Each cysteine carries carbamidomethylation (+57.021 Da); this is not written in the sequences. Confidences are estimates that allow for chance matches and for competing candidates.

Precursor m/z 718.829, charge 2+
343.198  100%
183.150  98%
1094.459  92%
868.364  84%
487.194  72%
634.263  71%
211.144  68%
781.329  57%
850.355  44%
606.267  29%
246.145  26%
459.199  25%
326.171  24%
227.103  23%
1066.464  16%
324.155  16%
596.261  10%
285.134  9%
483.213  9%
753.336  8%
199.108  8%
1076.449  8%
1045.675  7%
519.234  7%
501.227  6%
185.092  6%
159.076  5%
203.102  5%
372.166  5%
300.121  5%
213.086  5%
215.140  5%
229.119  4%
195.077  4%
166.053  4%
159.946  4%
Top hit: DAYHFFSPEPLN
Confidence in the match: confident, 99%
Modifications: none
Molecular formula: C68H89N15O20
Theoretical neutral mass: 1435.6408 Da
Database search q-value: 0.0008
Protein: Membrane-spanning 4-domains subfamily A member 6D (Ms4a6d, Q99N07)
Residues: 161-172
Organism: Mus musculus
Peak assignments: 159.076 [a2], 183.150 [internal PL-CO], 185.092 [internal SP], 199.108 [internal PE-CO], 211.144 [internal PL], 227.103 [internal PE], 229.119 [y2-NH3], 246.145 [y2], 285.134 [internal HF], 324.155 [internal PEP], 326.171 [y3-NH3], 343.198 [y3], 372.166 [internal AYH], 459.199 [a4], 483.213 [b8^2], 487.194 [b4], 519.234 [internal AYHF], 596.261 [b10^2], 606.267 [a5], 634.263 [b5], 753.336 [a6], 781.329 [b6], 850.355 [b7-H2O], 868.364 [b7], 1066.464 [a9], 1076.449 [b9-H2O], 1094.459 [b9]

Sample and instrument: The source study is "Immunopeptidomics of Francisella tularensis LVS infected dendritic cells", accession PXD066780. Note that the peptides were measured with no protease digestion. The data come from Q Exactive.